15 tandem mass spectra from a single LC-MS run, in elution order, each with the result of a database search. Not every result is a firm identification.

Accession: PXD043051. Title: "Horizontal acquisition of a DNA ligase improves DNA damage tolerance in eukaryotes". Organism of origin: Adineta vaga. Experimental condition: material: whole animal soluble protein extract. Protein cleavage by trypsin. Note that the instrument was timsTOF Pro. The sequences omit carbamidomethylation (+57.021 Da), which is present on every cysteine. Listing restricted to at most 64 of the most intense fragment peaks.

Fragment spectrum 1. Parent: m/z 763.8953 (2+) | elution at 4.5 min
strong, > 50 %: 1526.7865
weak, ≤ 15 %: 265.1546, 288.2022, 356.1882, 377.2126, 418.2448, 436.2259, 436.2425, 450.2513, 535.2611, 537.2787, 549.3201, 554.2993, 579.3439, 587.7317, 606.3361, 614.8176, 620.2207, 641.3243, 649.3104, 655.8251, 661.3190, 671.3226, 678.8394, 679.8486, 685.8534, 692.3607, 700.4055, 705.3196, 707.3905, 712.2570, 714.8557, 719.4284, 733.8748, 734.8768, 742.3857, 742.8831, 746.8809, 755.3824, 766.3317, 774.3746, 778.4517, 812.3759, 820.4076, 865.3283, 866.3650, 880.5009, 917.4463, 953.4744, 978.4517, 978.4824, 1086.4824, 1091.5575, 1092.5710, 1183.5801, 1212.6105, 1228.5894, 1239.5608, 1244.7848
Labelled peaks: 288.20 y2 +IR | 554.30 y4 +HE | 820.41 y6 +EH | 978.48 y8 +GT | 1091.56 y9 +L | 614.82 y10(2+) +H | 678.84 y11(2+) +Q | 436.23 b4 | 549.32 b5 +L | 606.34 b6 +G | 707.39 b7 +T | 537.28 y4-NH3 | 755.38 p-NH3(2+) | 1526.79 p
Candidates, best first:
  VAQHLGTEHHEIR: secure, 98%
Modified residues: none; Elemental formula: C65H103N23O20; Matched intensity: 66%; Cleavages seen: 8 of 12; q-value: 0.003

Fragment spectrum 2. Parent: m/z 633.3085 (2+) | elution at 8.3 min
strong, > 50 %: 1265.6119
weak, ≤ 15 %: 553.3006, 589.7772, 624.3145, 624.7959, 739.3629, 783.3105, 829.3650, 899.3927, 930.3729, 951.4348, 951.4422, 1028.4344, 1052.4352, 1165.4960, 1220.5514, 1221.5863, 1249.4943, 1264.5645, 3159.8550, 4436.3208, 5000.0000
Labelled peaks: 951.43 y8 | 829.37 b8 | 624.80 p-NH3(2+) | 1265.61 p
Candidates, best first:
  TGRPAGECYVR: uncertain, 60%
  anything else: uncertain, 40%
Further peaks fit a co-eluting peptide: VHECGEAFTSK/2 at m/z 632.78, with 553.30 y5 | 739.36 y7 | 783.31 b7 | 899.39 y8 | 930.37 b8 | 1028.43 y9 | 1165.50 y10

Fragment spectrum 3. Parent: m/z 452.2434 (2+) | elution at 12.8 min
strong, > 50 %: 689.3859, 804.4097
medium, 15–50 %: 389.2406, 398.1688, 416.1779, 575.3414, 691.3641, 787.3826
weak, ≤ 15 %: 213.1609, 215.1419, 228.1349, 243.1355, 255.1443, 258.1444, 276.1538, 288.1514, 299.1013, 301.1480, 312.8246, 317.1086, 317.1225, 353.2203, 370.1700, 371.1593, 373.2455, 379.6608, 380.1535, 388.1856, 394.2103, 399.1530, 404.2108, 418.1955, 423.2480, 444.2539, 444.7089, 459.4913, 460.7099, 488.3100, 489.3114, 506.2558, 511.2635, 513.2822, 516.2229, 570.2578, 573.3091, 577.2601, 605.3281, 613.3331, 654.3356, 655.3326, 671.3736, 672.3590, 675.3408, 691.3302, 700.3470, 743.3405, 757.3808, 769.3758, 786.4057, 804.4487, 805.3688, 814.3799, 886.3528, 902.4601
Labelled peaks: 276.15 y2 +EK | 389.24 y3 +I | 488.31 y4 +V | 575.34 y5 +S | 689.39 y6 +N | 804.41 y7 +D | 416.18 b4 | 757.38 b7 +VIE | 258.14 y2-H2O | 671.37 y6-H2O | 672.36 y6-NH3 | 786.41 y7-H2O | 787.38 y7-NH3 | 398.17 b4-H2O | 399.15 b4-NH3 | 301.15 a3 | 388.19 a4 | 213.16 int VI | 243.14 int IE | 299.10 int DNS-H2O | 317.11 int DNS
Candidates, best first:
  VDNSVIEK: secure, 99%
Modified residues: none; Elemental formula: C38H66N10O15; Matched intensity: 63%; Cleavages seen: 7 of 7; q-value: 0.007

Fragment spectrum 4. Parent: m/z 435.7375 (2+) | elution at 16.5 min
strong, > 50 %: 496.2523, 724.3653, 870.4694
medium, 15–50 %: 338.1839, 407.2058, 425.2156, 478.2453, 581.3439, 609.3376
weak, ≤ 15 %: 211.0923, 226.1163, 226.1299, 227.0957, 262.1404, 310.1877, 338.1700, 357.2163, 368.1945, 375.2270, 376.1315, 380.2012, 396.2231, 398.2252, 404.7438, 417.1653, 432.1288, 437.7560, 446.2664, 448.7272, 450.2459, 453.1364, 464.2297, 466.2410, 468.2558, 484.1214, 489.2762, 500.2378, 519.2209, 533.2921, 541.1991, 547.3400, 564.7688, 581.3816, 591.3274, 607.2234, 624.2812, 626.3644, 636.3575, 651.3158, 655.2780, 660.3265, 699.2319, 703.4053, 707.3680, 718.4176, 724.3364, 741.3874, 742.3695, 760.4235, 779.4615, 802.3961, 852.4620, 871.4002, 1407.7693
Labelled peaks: no assignments
Candidates, best first: no reliable match

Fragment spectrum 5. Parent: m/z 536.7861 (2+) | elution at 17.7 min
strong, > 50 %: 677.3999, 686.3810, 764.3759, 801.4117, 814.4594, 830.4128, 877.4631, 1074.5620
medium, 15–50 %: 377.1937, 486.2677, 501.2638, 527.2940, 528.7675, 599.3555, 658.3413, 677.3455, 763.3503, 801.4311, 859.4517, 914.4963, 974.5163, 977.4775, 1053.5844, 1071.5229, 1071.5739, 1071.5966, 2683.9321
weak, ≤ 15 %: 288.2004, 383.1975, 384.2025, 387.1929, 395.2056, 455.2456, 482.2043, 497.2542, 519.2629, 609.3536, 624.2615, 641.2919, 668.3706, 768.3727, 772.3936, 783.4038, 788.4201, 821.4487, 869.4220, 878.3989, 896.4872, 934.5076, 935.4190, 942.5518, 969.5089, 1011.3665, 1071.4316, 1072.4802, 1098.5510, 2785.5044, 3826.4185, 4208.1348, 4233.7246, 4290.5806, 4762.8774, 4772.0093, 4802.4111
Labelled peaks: 486.27 y4 | 599.36 y5 +L | 686.38 y6 +S | 801.41 y7 +D | 914.50 y8 +L | 501.26 y9(2+) +S | 387.19 b4 | 668.37 y6-H2O | 783.40 y7-H2O | 896.49 y8-H2O
Candidates, best first:
  ASLDSLTTHK: secure, 99%
Modified residues: none; Elemental formula: C45H77N13O17; Matched intensity: 23%; Cleavages seen: 6 of 9; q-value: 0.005

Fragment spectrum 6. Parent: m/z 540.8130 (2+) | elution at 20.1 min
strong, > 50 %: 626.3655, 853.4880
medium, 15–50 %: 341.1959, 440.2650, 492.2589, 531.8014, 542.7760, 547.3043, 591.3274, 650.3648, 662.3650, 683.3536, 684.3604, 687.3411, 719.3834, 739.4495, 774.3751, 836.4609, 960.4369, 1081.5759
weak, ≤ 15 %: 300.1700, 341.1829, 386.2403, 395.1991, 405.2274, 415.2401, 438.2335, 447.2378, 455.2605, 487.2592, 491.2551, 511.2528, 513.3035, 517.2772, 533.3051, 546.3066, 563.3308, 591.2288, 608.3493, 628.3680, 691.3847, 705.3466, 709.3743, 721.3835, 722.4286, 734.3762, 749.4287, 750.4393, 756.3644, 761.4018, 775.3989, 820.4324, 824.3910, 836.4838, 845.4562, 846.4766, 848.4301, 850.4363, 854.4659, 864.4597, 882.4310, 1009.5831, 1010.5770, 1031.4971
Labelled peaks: 341.20 y3 +HGK | 440.27 y4 +V | 626.37 y6 +SV | 739.45 y7 +I | 853.49 y8 +N | 1009.58 y10 +GV | 455.26 b5 | 608.35 y6-H2O | 836.46 y8-NH3 | 438.23 b5-NH3 | 722.43 b8-H2O | 531.80 p-H2O(2+)
Candidates, best first:
  AGVNISVVHGK: probable, 95%
Modified residues: none; Elemental formula: C47H81N15O14; Matched intensity: 40%; Cleavages seen: 6 of 10; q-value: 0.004

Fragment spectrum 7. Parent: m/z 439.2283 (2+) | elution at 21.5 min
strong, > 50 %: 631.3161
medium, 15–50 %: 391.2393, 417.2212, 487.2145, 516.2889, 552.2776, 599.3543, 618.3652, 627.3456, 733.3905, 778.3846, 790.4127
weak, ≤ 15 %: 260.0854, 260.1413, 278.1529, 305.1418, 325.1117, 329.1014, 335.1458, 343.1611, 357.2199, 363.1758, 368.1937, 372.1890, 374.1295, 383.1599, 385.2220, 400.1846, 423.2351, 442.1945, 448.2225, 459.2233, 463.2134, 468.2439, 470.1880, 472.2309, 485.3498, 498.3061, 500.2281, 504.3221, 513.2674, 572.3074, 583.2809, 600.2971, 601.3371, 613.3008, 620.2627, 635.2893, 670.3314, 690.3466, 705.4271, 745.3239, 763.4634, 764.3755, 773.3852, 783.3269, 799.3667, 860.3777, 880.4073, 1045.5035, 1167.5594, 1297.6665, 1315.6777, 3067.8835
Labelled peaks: 278.15 y2 +MK | 391.24 y3 +I | 343.16 b3 +LND | 400.18 b4 +G | 487.21 b5 +S | 600.30 b6 +I | 260.14 y2-H2O | 383.16 b4-NH3 | 470.19 b5-NH3 | 583.28 b6-NH3 | 372.19 a4 | 459.22 a5 | 572.31 a6
Candidates, best first:
  LNDGSIMK: uncertain, 60%
  anything else: uncertain, 40%

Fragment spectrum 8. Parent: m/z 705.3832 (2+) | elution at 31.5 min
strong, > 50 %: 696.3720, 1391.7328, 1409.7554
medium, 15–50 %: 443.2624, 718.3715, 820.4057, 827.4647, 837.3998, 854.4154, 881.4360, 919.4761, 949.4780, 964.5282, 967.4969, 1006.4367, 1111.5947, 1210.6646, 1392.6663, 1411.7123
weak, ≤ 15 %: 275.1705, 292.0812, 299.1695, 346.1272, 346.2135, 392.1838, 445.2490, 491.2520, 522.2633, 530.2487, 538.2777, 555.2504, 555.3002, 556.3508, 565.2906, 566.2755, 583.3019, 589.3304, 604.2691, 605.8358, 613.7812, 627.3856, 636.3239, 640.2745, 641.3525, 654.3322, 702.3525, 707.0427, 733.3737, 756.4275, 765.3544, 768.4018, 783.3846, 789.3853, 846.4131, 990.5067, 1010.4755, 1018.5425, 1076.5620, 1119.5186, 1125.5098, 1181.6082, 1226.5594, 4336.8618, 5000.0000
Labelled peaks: 654.33 y5 | 783.38 y6 +E | 854.42 y7 +A | 967.50 y8 +L | 443.26 b4 | 556.35 b5 +L | 627.39 b6 +A | 756.43 b7 +E | 949.48 y8-H2O | 696.37 p-H2O(2+) | 1409.76 p
Candidates, best first:
  VKQSLAEHQQNK: favoured, 65%
  anything else: outside chance, 35%

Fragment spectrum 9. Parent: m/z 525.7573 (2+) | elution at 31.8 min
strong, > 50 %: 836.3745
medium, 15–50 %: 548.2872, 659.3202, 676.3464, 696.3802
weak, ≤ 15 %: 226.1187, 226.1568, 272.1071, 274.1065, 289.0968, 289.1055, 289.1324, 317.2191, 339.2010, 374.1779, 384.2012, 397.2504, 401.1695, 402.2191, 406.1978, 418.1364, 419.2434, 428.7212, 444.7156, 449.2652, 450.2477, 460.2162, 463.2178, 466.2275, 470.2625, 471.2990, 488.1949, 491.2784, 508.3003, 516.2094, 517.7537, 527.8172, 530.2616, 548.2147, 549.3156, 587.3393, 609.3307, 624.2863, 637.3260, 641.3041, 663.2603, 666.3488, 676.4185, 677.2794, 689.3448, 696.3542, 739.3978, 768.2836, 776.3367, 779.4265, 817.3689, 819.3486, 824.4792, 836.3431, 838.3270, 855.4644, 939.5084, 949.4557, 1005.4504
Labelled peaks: 419.24 y3 +IMR | 548.29 y4 +E | 676.35 y5 +Q | 836.37 y6 +C | 949.46 y7 +L | 289.13 y2-NH3 | 402.22 y3-NH3 | 659.32 y5-NH3 | 819.35 y6-NH3 | 466.23 y7-H2O(2+) | 289.10 int CQ | 418.14 int CQE
Candidates, best first:
  TLCQEIMR: probable, 95%
Modified residues: only the fixed ones; Elemental formula: C42H75N13O14S2; Matched intensity: 57%; Cleavages seen: 5 of 7; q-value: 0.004

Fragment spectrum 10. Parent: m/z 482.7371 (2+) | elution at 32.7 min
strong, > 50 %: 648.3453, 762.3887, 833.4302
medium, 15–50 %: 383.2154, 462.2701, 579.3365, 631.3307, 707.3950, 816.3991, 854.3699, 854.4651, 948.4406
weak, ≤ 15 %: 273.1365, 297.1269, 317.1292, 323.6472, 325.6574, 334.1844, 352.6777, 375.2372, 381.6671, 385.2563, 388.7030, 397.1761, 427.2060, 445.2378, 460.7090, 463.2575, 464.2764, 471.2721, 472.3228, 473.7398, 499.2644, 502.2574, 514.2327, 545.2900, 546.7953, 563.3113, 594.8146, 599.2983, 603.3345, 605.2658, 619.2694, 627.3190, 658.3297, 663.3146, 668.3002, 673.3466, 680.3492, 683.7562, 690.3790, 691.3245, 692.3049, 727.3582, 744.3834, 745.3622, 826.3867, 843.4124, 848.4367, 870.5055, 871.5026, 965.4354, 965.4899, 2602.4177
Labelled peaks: 375.24 y3 +SLR | 462.27 y4 +S | 648.35 y5 +W | 762.39 y6 +N | 833.43 y7 +A | 317.13 b3 +MAN | 445.24 y4-NH3 | 744.38 y6-H2O | 745.36 y6-NH3 | 816.40 y7-NH3 | 473.74 p-H2O(2+)
Candidates, best first:
  MANWSSLR: secure, 98%
Modified residues: none; Elemental formula: C41H65N13O12S; Matched intensity: 40%; Cleavages seen: 5 of 7; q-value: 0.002

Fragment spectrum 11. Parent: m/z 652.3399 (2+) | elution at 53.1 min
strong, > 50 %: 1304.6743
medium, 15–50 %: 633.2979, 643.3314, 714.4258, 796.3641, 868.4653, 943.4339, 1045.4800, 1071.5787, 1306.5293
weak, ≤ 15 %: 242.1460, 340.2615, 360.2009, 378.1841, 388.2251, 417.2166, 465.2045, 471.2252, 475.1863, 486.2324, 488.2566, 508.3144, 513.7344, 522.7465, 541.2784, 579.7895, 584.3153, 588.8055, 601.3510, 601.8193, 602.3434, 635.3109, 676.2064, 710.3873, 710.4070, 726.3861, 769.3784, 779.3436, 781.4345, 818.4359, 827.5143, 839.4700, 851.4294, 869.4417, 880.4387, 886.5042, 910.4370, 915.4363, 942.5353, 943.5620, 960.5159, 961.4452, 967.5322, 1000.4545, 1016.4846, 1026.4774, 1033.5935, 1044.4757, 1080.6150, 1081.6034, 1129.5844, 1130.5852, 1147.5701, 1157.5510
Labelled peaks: 508.31 y4 | 818.44 y6 +FY | 1147.57 y9 +VDD | 486.23 b4 | 633.30 b5 +F | 796.36 b6 +Y | 943.43 b7 +F | 1044.48 b8 +T | 522.75 b8(2+) | 1157.55 b9 +I | 779.34 b6-NH3 | 1026.48 b8-H2O | 513.73 b8-H2O(2+) | 915.44 a7 | 1016.48 a8 | 643.33 p-H2O(2+)
Candidates, best first:
  RVDDFYFTIK: probable, 90%
Modified residues: none; Elemental formula: C62H90N14O17; Matched intensity: 28%; Cleavages seen: 7 of 9; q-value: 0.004; From protein: RNA helicase (EDS130_LOCUS18072, A0A814RJW1)
Further peaks fit a co-eluting peptide: MVEDIILQNAR/2 at m/z 651.35, with 360.20 y3 | 475.19 b4 | 488.26 y4 | 714.43 y6 | 827.51 y7 | 942.54 y8 | 1071.58 y9

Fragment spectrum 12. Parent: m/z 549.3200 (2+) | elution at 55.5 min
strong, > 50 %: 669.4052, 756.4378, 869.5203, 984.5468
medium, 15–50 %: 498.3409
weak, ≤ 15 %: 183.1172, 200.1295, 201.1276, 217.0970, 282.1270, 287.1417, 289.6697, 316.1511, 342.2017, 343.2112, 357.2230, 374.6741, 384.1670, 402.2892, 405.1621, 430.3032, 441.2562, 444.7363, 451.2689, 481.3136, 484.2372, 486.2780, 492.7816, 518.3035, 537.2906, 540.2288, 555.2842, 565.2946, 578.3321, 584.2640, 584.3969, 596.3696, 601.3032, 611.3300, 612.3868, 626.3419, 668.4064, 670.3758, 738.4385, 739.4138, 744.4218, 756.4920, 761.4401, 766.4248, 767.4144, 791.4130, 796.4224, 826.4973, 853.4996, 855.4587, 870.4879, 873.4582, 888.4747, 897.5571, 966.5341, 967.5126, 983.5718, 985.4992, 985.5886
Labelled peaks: 498.34 y4 | 612.39 y5 +N | 669.41 y6 +G | 756.44 y7 +S | 869.52 y8 +L | 984.55 y9 +D | 492.78 y9(2+) | 342.20 b3 +IDL | 481.31 y4-NH3 | 739.41 y7-NH3 | 966.53 y9-H2O | 967.51 y9-NH3 | 316.15 int DLS
Candidates, best first:
  IDLSGNPILR: probable, 95%
Modified residues: none; Elemental formula: C48H84N14O15; Matched intensity: 73%; Cleavages seen: 6 of 9; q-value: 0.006

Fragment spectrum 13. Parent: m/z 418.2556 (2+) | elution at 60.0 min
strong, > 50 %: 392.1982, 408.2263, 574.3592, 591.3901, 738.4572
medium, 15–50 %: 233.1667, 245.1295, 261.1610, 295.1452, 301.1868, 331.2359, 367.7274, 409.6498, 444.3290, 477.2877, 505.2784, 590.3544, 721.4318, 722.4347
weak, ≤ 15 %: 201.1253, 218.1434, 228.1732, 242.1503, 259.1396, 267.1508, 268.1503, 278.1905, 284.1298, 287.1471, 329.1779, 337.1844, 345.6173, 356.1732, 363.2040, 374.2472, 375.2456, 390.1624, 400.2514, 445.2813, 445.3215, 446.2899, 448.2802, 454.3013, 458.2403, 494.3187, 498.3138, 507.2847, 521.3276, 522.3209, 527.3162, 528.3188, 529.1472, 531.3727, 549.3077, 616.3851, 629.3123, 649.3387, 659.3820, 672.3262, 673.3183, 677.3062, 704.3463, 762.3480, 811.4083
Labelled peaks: 331.24 y3 +LAK | 591.39 y5 +FL | 738.46 y6 +F | 245.13 b2 +PF | 392.20 b3 +F | 505.28 b4 +L | 201.13 y2-NH3 | 574.36 y5-NH3 | 721.43 y6-NH3 | 477.29 a4 | 374.25 int FLL | 408.23 int FFL | 445.28 int FLLA
Candidates, best first:
  PFFLLAK: outside chance, 35%
  anything else: favoured, 65%

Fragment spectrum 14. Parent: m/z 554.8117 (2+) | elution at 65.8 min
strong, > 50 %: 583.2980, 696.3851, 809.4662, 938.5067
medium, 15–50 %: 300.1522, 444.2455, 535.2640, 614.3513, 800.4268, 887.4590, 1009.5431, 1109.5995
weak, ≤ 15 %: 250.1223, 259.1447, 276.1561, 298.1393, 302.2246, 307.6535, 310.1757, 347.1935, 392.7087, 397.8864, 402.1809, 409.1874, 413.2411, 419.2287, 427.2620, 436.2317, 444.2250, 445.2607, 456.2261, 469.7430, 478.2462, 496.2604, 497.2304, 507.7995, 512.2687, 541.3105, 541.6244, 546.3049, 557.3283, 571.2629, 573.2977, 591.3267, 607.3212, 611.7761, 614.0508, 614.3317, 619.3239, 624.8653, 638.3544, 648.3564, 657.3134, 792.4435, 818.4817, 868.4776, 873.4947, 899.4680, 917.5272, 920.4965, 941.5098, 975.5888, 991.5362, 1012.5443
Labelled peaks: 436.23 y3 +FNR | 583.30 y4 +F | 696.39 y5 +L | 809.47 y6 +I | 938.51 y7 +E | 1009.54 y8 +A | 300.15 b3 +VAE | 413.24 b4 +I | 792.44 y6-NH3 | 920.50 y7-H2O | 991.54 y8-H2O | 546.30 p-NH3(2+) | 409.19 int FFN
Candidates, best first:
  VAEILFFNR: uncertain, 50%
  VAEIIFFNR: uncertain, 50%
These differ only by I and L, which have the same mass.

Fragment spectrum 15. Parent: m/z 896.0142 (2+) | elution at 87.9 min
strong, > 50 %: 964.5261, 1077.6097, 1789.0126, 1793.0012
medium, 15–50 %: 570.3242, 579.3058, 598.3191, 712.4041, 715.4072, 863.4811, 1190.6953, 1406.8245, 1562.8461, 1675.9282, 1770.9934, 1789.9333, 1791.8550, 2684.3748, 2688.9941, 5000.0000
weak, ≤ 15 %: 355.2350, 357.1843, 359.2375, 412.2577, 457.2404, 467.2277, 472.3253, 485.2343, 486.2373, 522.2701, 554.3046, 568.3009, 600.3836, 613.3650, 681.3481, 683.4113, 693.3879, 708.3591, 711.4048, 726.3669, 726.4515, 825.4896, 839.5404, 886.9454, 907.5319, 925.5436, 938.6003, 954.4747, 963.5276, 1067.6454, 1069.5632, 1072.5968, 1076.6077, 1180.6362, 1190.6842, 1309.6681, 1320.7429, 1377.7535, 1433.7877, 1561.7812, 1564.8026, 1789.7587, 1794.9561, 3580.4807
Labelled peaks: 359.24 y3 +ALR | 1675.93 y14-NH3
Candidates, best first:
  PGLRLDFDRFITALR with an M+1 precursor: outside chance, 30%
  anything else: favoured, 70%